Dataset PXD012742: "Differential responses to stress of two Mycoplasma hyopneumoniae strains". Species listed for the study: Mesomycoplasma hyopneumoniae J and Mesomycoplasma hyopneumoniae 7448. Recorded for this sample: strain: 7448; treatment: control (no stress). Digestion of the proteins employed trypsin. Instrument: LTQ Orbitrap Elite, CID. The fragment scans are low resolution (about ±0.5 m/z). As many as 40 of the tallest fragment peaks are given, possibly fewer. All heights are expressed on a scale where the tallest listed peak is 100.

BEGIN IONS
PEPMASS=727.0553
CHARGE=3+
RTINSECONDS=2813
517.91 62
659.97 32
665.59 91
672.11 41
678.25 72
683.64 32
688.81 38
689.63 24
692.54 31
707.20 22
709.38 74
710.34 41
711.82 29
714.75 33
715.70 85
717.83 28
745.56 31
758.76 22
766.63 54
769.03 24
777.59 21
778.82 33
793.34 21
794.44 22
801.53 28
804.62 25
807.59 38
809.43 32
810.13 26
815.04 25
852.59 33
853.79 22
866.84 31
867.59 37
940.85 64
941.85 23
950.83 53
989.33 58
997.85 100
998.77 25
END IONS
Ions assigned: 807.59: y7; 517.91: y9²⁺; 688.81: y12²⁺; 745.56: y13²⁺; 809.43: y14²⁺; 866.84: y15²⁺; 940.85: y16²⁺; 997.85: y17²⁺; 665.59: y17³⁺; 815.04: b14²⁺; 950.83: b17²⁺
Proposed peptides:
  NANFDKNLLDNIKKAAENF, 90%
Mods: none; Formula: C96H151N27O31; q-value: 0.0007; Source protein: Acyl carrier protein phosphodiesterase (acpD, Q4A9N4); Residues: 176-194; Species: Mesomycoplasma hyopneumoniae; Precursor neutral mass: 2178.144 Da; Order not shown by the fragments: N1-A2, L8-D10, N11-I12, A15-E17, N18-F19